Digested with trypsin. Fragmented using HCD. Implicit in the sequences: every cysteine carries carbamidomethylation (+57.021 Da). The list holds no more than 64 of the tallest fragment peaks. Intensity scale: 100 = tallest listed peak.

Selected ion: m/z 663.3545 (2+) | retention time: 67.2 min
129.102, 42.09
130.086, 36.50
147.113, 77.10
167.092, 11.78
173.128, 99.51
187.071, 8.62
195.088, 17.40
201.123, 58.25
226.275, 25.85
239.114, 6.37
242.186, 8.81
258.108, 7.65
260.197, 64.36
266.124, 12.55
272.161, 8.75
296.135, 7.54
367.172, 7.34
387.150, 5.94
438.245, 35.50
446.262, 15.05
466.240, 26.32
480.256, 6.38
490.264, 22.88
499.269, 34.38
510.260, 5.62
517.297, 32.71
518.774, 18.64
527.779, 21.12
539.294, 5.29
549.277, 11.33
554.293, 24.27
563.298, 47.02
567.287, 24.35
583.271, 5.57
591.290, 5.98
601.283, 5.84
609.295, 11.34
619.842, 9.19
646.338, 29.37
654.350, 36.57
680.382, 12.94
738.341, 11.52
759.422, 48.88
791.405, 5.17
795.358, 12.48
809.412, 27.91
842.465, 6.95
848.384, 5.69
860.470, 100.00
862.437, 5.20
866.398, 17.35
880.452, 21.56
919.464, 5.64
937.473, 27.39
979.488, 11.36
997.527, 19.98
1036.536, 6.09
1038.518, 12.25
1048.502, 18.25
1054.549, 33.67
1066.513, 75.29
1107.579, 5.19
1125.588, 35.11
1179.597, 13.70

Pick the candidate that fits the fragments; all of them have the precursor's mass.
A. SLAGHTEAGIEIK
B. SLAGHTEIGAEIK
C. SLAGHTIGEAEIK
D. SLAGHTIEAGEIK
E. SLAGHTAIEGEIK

(D)
Counting the matched b and y ions gives 18 for A, 20 for B, 20 for C, 23 for D and 20 for E.

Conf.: secure
Peak identities: 860.470 = y8, 173.128 = a2, 147.113 = y1, 1066.513 = b11, 260.197 = y2, 201.123 = b2, 759.422 = y7, 563.298 = y11(2+), 129.102 = y1-H2O, 654.350 = prec-H2O(2+), 130.086 = y1-NH3, 438.245 = a5, 1125.588 = y11, 499.269 = y9(2+), 1054.549 = y10, 517.297 = y5, 646.338 = y6, 809.412 = b8, 937.473 = b10, 466.240 = b5, 567.287 = b6, 554.293 = y11-H2O(2+), 490.264 = y9-H2O(2+), 880.452 = b9, 527.779 = y10(2+), 997.527 = y9, 518.774 = y10-H2O(2+), 1048.502 = b11-H2O, 195.088 = int(GH), 446.262 = y4, 1179.597 = b12, 266.124 = int(AGH), 1038.518 = a11, 167.092 = int(GH-CO), 549.277 = b6-H2O, 619.842 = y12(2+), 242.186 = y2-H2O, 272.161 = b3, 187.071 = int(GE), 258.108 = int(EAG), 296.135 = int(GHT), 367.172 = int(AGHT), 842.465 = y8-H2O, 239.114 = int(HT), 1036.536 = y10-H2O, 387.150 = int(EAGE), 919.464 = b10-H2O, 539.294 = a6, 862.437 = b9-H2O, 1107.579 = y11-H2O, 791.405 = b8-H2O